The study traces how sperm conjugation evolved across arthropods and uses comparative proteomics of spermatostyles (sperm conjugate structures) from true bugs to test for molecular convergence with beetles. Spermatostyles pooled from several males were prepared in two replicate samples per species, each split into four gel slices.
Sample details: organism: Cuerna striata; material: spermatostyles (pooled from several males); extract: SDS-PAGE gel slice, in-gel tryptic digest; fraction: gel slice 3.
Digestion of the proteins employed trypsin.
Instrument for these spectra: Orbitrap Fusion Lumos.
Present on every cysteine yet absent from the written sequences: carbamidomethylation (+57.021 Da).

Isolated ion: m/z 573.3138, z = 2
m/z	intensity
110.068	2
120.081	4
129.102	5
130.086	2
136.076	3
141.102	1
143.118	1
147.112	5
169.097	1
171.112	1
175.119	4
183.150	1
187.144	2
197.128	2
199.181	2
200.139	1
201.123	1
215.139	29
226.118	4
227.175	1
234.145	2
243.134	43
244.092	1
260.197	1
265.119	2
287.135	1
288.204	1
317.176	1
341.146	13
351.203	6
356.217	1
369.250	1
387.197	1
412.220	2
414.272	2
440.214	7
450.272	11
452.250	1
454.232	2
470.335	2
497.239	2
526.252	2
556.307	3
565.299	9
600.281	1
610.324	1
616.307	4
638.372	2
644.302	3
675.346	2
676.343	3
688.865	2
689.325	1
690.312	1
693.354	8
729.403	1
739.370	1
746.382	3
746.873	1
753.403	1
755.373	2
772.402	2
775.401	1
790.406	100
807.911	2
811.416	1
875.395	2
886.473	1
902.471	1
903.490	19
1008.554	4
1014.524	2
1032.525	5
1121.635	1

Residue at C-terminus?
Lysine (K).

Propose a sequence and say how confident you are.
{"LELPQDVGFK": 0.99}

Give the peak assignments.
147.112 (y1+), 351.203 (y3+), 450.272 (y4+), 565.299 (y5+), 693.354 (y6+), 790.406 (y7+), 903.490 (y8+), 452.250 (y8++), 1032.525 (y9+), 243.134 (b2+), 356.217 (b3+), 129.102 (y1-H2O+), 130.086 (y1-NH3+), 675.346 (y6-H2O+), 772.402 (y7-H2O+), 387.197 (y7-NH3++), 886.473 (y8-NH3+), 1014.524 (y9-H2O+), 215.139 (a2+), 226.118 (internal PQ), 244.092 (internal QD), 341.146 (internal PQD), 440.214 (internal PQDV), 454.232 (internal LPQD), 644.302 (internal PQDVGF), 120.081 (imm(F))

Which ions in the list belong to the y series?
y1, y3, y4, y5, y6, y7, y8 and y9.

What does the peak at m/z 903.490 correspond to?
The signal at m/z 903.490 corresponds to y8+, namely the last 8 residues (LPQDVGFK), charge 1+.

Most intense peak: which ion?
The peak at m/z 790.406 is y7+: the last 7 residues (PQDVGFK), charge 1+.